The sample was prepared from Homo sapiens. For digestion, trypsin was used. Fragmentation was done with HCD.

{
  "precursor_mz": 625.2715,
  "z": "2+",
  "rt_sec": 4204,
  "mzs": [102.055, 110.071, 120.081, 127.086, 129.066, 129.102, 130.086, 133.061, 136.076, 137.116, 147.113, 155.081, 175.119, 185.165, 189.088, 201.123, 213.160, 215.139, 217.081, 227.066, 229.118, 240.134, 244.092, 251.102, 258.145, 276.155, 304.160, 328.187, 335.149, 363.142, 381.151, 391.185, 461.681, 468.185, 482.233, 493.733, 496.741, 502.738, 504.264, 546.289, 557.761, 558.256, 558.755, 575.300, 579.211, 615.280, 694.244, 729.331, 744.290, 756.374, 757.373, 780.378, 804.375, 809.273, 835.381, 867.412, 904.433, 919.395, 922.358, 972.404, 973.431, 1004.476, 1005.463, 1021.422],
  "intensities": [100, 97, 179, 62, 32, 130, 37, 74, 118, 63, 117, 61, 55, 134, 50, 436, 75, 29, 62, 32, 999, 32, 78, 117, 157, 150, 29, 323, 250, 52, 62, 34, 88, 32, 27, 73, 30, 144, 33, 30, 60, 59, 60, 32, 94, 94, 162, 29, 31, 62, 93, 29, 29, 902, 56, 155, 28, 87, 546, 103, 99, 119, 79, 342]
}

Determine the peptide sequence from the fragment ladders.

Precursor m/z = 625.2715, charge = 2+, neutral mass = 1248.528 Da.

y series from the C-terminal end, starting value H2O + H+ (19.018):
y1 175.119: +156.101 = R
y2 335.149: +160.030 = C(+57.02)
y4 579.211: +244.062 = possibly D + E
y5 694.244: +115.033 = D
y6 809.273: +115.029 = a gap consistent with D
y7 922.358: +113.085 = L/I
y8 1021.422: +99.064 = V
The last y ion falls 228.11 short of MH+, which corresponds to possibly D + L/I, or E + V

b series from the N-terminal end, starting value H+ (1.007):
b2 229.118: +228.111 = possibly D + L/I, or E + V, or M + P
b3 328.187: +99.069 = V

Together the steps give [gap 228.111]VL[gap 115.029]D[gap 244.062]C[Carbamidomethyl]R, with each open stretch written as its mass. L = Leu or Ile.

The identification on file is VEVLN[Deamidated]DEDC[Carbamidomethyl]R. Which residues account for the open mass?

VE weighs 228.111, for the gap of 228.111.
N[Deamidated] weighs 115.027, for the gap of 115.029.
ED weighs 244.070, for the gap of 244.062.
The whole peptide comes to 1248.529 Da, against 1248.528 measured.

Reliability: 99%
Ion assignments: 175.119 -> y1, 335.149 -> y2, 579.211 -> y4, 694.244 -> y5, 809.273 -> y6, 922.358 -> y7, 461.681 -> y7 2+, 1021.422 -> y8, 229.118 -> b2, 328.187 -> b3, 201.123 -> a2, 185.165 -> int VL-CO, 213.160 -> int VL, 102.055 -> imm. E